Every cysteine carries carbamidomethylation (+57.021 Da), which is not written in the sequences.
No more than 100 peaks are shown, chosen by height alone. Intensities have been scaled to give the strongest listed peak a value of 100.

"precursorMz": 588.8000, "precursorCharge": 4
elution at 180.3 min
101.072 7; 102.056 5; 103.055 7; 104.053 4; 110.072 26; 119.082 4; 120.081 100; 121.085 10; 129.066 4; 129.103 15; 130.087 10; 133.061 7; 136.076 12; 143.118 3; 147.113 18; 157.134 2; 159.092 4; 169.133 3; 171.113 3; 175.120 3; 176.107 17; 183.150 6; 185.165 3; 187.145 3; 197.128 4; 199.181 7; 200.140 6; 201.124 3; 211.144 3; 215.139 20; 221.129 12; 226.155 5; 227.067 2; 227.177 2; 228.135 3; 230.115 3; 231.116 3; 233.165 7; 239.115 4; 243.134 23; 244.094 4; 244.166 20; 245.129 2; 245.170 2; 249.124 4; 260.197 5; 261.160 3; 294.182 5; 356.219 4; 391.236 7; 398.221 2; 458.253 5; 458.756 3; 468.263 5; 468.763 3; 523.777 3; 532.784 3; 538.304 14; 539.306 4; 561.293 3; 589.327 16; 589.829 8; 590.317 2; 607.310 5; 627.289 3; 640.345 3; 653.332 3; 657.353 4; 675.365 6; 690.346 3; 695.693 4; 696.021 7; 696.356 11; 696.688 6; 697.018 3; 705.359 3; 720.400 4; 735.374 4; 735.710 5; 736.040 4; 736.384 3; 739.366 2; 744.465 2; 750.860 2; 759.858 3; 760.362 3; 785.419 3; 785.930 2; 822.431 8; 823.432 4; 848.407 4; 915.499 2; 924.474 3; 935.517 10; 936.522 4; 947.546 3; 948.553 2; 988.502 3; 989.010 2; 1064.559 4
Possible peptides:
#1 FTQQNYHDRLSQILTDFPK as its M+1 isotope [probable, 85%]
PTMs: none; Matched intensity: 43%; Bond coverage: 9 of 18; Protein's organism: Homo sapiens
Explained peaks: 101.072 [imm Q], 110.072 [imm H], 120.081 [imm F], 121.085 [imm F iso1], 129.103 [y1-H2O], 130.087 [y1-NH3], 136.076 [imm Y], 147.113 [y1], 221.129 [a2], 226.155 [y2-H2O], 244.166 [y2], 245.170 [y2 iso1], 249.124 [b2], 391.236 [y3], 607.310 [y5], 720.400 [y6], 735.374 [y18+++], 735.710 [y18+++ iso1], 736.040 [y18+++ iso2], 750.860 [b12-H2O++], 759.858 [b12++], 760.362 [b12++ iso1], 785.419 [y13++]

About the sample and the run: The sample was taken from Homo sapiens. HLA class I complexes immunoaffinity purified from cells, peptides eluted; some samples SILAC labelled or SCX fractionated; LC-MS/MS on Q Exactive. Recorded for this sample: material: cells; extract: HLA class I bound peptides (immunoprecipitation); fraction: SCX fraction 3. Fragment ions were generated by HCD.